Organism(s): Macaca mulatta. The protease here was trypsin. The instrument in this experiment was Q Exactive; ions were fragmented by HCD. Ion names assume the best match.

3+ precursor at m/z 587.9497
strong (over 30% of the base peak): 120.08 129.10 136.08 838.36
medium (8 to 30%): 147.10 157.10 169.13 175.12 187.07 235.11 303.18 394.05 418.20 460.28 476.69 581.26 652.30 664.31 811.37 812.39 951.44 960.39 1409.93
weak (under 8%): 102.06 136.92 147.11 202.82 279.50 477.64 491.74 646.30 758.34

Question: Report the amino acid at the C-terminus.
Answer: R, that is, arginine.

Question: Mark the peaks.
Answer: {"y1": 175.12, "y3": 303.18, "y4": 418.20, "y5": 581.26, "y6": 652.30, "y8": 838.36, "y9": 951.44, "b5": 664.31, "b6": 811.37, "b5-H2O": 646.30, "int GE": 187.07, "int FS": 235.11, "immonium E": 102.06, "immonium F": 120.08, "immonium Y": 136.08}

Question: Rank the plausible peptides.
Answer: RSWFSFLGEAYDGAR
Assignment confidence: very strong